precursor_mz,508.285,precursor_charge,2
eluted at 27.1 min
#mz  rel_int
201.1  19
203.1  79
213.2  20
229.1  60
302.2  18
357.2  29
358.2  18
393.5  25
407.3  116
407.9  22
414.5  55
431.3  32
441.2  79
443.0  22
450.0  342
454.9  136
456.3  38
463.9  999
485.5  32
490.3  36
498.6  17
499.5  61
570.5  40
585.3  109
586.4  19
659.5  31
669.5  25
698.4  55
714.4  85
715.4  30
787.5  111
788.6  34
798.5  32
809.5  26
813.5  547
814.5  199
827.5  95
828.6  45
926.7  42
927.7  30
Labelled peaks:
| m/z | ion |
|---|---|
| 203.1 | y2 +LA |
| 302.2 | y3 +V |
| 431.3 | y4 +E |
| 659.5 | y6 +VE |
| 787.5 | y7 +K |
| 229.1 | b2 +VE |
| 357.2 | b3 +K |
| 456.3 | b4 +V |
| 585.3 | b5 +E |
| 714.4 | b6 +E |
| 813.5 | b7 +V |
| 407.3 | b7++ |
| 926.7 | b8 +L |
| 463.9 | b8++ |
| 450.0 | y8-H2O++ |
| 454.9 | b8-H2O++ |
| 201.1 | a2 |
| 499.5 | p-H2O++ |
| 586.4 | b5 13C |
| 715.4 | b6 13C |
| 788.6 | y7 13C |
| 814.5 | b7 13C |
| 927.7 | b8 13C |
Sequences that fit:
1. VEKVEEVLA	99%
Monoisotopic mass: 1014.5597 Da
Explained intensity: 83%
From protein: Large ribosomal subunit protein uL4 (rplD, P42921)
Species: Bacillus subtilis
Precursor neutral mass: 1014.555 Da
Specificity: one end was not made by the enzyme
Order taken from the database: V1-E2

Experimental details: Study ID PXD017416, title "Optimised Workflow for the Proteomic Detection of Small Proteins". The sample originates from Bacillus subtilis subsp. subtilis str. 168. The sample: strain: 168 trp+; material: cells (intracellular proteins); extract: Arg-C digest; method: LTQ Orbitrap Elite, CID. The experiment used CID for fragmentation. Fragments were measured at unit resolution, so match them within 0.5 m/z.